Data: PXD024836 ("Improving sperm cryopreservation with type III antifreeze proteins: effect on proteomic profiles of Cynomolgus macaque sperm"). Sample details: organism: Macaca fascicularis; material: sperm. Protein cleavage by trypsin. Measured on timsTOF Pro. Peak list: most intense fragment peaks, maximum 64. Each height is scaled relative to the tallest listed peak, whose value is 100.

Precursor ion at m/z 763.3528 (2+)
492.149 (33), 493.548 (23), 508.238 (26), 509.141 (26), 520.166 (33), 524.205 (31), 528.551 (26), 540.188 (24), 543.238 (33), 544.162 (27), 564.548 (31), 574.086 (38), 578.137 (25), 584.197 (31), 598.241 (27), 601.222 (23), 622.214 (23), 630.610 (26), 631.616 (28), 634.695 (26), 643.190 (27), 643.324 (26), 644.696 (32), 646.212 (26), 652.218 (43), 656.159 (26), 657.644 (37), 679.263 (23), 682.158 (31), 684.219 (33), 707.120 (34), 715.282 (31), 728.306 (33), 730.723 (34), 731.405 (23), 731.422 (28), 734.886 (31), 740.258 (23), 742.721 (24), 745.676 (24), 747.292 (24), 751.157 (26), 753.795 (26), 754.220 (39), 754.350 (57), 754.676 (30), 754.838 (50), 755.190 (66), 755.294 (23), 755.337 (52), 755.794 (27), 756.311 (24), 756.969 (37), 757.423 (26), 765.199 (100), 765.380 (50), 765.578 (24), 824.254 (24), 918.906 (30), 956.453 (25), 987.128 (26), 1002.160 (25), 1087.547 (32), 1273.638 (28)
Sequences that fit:
  HDWDQSNQLQVR - 0.50
Measured neutral mass: 1524.691 Da
Ion assignments: 757.42 y6 | 1087.55 y9 | 1273.64 y10 | 754.35 precursor-H2O++ | 754.84 precursor-NH3++ | 755.34 precursor-NH3++ isotope